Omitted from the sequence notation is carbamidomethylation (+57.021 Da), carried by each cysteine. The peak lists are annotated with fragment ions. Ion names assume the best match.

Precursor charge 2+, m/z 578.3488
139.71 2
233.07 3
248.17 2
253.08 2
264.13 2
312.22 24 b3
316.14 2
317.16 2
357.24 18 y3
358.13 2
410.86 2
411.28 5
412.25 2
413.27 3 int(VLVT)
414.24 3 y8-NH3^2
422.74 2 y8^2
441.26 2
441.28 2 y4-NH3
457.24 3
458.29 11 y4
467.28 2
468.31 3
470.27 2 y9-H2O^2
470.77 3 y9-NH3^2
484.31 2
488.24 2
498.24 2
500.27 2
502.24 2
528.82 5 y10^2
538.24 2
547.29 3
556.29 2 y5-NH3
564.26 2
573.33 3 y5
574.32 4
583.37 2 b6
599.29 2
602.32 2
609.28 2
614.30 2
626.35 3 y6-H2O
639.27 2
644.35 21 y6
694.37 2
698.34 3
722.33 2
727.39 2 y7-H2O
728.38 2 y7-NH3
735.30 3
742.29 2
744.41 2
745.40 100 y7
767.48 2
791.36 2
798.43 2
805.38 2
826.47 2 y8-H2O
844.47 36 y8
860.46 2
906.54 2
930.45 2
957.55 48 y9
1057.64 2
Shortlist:
* VVLVTADTPLK - 99%
Chemical formula: C53H94N12O16
Precursor mass error: -6.9 ppm
Explained intensity: 76%
Measured neutral mass: 1154.683 Da
Residues whose order the peaks leave open: P9-K11

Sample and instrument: The digesting enzyme was trypsin.